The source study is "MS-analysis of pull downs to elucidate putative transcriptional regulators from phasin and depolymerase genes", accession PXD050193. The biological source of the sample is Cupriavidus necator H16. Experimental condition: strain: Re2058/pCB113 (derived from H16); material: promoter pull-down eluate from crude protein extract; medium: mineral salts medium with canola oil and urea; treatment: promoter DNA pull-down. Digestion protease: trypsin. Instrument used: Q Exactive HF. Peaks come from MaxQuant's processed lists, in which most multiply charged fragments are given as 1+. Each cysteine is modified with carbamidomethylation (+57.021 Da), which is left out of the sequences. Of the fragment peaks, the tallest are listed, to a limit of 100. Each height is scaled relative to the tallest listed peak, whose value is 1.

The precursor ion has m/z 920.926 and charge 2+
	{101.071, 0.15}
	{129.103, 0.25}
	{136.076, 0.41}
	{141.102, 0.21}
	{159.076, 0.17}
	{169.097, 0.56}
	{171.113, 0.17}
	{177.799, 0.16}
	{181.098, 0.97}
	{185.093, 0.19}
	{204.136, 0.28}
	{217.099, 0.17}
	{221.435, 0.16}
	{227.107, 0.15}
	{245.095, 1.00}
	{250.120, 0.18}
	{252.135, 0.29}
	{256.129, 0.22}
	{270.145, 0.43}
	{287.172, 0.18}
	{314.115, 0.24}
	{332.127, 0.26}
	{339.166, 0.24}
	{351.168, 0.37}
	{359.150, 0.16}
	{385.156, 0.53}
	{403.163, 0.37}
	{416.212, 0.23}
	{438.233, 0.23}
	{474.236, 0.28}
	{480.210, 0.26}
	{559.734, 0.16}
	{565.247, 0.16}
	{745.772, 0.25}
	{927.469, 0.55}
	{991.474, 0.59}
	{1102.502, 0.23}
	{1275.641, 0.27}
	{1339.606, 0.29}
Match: M(ox)PSAVGYQPTLAEEM(ox)GK
Probability: 0.99
Modified residues: oxidation on M1 and oxidation on M15
Chemical formula: C78H125N19O28S2
Explained intensity: 67%
Bond coverage: 8 of 16
Protein: ATP synthase subunit beta (atpD, Q0K5M7)
Neutral mass: 1839.837 Da
Order not shown by the fragments: M1-P2, G6-Q8, P9-E13, G16-K17
What each peak is:
- imm. Q, 101.071
- y1-H2O, 129.103
- imm. Y, 136.076
- internal SA, 159.076
- internal AV, 171.113
- b2-CH4SO, 181.098
- internal PS, 185.093
- y2, 204.136
- a2, 217.099
- b2, 245.095
- internal PSA, 256.129
- y3-CH4SO, 287.172
- b3-H2O, 314.115
- b3, 332.127
- b4-CH4SO, 339.166
- y3, 351.168
- b4-H2O, 385.156
- b4, 403.163
- y4-CH4SO, 416.212
- b5-CH4SO, 438.233
- y4, 480.210
- y9, 991.474
- y10-NH3, 1102.502
- y12, 1339.606